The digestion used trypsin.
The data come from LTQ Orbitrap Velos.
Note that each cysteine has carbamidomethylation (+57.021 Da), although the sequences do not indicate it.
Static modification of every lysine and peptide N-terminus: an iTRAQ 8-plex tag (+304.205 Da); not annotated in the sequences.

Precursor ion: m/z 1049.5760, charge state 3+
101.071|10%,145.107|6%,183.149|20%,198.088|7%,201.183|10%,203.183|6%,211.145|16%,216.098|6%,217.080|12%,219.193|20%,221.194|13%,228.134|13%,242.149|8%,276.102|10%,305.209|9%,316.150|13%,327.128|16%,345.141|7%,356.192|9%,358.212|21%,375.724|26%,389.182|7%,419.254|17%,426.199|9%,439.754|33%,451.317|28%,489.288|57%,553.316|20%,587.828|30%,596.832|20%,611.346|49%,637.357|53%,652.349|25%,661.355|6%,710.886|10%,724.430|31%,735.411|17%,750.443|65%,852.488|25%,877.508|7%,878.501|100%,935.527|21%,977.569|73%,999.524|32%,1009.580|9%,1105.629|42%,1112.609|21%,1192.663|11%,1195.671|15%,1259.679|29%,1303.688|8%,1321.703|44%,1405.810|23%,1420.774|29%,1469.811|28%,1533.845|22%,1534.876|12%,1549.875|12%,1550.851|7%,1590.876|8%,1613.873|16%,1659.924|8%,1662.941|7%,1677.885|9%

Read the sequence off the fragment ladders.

The precursor appears at m/z 1049.5760 with charge 3+; its neutral mass is 3145.706 Da.

y fragments, read from the C-terminus, starting with one water and one proton (19.018):
y1 451.317: +432.299 = K(+304.21)
y2 611.346: +160.029 = C(+57.02)
y3 724.430: +113.084 = L/I
y4 852.488: +128.058 = Q
y5 999.524: +147.036 = M(+15.99)
y6 1112.609: +113.085 = L/I
y7 1259.679: +147.070 = F
y9 1469.811: +210.132 = perhaps L/I + P (order unknown)
y11 1613.873: +144.062 = perhaps G + S (order unknown)
Delta mass, final y ion to intact peptide (MH+): 1532.84 = a gap, not read here

The b series goes from the N-terminus, and its starting value is a proton (1.007):
b1 419.254: +418.247 = N with the terminal +304.21
b3 637.357: +218.103 = perhaps A + F (order unknown)
b4 750.443: +113.086 = L/I
b5 878.501: +128.058 = Q
b6 977.569: +99.068 = V
b7 1105.629: +128.060 = Q
b8 1192.663: +87.034 = S
b9 1321.703: +129.040 = E
b10 1420.774: +99.071 = V
b11 1533.845: +113.071 = L/I
b12 1590.876: +57.031 = G

b 1590.876 plus y 1469.811 differs from the neutral mass plus two protons by 87.03 = S

These singly charged ions give only part of the sequence: N{218.103}LQVQSEVLGS{210.132}FLM(ox)QLCK. Mass does not tell L from I, so L stands for either.

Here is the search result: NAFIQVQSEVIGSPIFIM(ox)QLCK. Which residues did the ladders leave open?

218.103 Da is AF, whose residues add up to 218.106.
210.132 Da is PI, whose residues add up to 210.137.
Whole peptide: calculated 3145.713 Da, measured 3145.706.

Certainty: secure, 99%
Peak assignments: 878.501: b5 | 977.569: b6 | 750.443: b4 | 637.357: b3 | 611.346: y2 | 1321.703: b9 | 1105.629: b7 | 999.524: y5 | 724.430: y3 | 1259.679: y7 | 1420.774: b10 | 1469.811: y9 | 451.317: y1 | 852.488: y4 | 1405.810: y9-64 | 1533.845: b11 | 1112.609: y6 | 358.212: PIF internal | 935.527: y5-64 | 183.149: PI-28 internal | 419.254: b1 | 735.411: y9^2+ | 211.145: PI internal | 1613.873: y11 | 327.128: QSE-18 internal | 1195.671: y7-64 | 228.134: QV internal | 316.150: SEV internal | 217.080: SE internal | 1549.875: y11-64 | 1192.663: b8 | 276.102: M(ox)Q internal | 101.071: immonium Q | 305.209: cleaved tag | 356.192: QVQ internal | 242.149: IQ internal | 1590.876: b12 | 1303.688: b9-18 | 1662.941: y12-64 | 345.141: QSE internal | 389.182: IM(ox)Q internal | 198.088: QS-18 internal | 216.098: QS internal